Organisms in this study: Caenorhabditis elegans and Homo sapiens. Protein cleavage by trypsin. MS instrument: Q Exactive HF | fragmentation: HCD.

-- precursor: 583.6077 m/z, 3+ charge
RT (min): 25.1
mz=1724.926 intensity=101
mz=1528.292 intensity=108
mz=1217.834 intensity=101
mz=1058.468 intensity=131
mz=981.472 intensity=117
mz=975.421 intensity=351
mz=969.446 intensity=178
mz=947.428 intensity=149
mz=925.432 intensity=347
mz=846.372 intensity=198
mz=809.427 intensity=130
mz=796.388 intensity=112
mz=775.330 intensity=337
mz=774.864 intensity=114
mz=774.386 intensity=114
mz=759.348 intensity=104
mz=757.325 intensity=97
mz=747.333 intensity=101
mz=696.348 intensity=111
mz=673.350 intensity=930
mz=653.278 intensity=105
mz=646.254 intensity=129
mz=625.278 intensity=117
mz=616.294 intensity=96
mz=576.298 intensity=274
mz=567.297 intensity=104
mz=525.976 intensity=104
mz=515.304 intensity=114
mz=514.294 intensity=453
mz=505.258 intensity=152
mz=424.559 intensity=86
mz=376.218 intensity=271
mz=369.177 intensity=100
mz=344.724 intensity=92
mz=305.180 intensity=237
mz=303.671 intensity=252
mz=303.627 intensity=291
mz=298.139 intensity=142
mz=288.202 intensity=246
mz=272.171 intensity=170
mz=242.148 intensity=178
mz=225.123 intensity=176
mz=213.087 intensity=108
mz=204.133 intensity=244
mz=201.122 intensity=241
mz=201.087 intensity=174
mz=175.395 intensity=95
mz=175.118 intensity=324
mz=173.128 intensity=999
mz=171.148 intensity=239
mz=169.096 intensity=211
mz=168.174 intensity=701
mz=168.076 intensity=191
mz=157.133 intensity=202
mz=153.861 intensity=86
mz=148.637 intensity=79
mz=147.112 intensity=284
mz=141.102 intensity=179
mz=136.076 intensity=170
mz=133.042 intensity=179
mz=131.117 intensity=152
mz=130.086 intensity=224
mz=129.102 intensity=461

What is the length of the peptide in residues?
It contains 16 residues.

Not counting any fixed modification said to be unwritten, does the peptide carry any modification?
Yes, the peptide carries carbamidomethylation on C3.

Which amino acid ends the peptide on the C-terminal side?
Lysine (K)

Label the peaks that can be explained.
y1 147.112 | y2 204.133 | y3 305.180 | y4 376.218 | y5 505.258 | y6 576.298 | y7 673.350 | y8 774.386 | b2 201.122 | b6 775.330 | b7 846.372 | b8 975.421 | y1-H2O 129.102 | y1-NH3 130.086 | b6-H2O 757.325 | a2 173.128 | internal PAE 298.139 | internal PAEA 369.177 | imm(C(cam)) 133.042

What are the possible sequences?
{"SLC[+57.0215]REEAETPAEATGK": "99%"}

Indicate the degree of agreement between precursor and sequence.
Theoretical m/z = 583.6088, thus error = -1.9 ppm.

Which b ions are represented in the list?
b2, b6, b7 and b8.

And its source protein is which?
Protein KRI1 homolog (KRI1, Q8N9T8, Homo sapiens), residues 589 to 604.

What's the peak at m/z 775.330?
For m/z 775.330, the assignment is b6: the first 6 residues (SLCREE), charge 1+.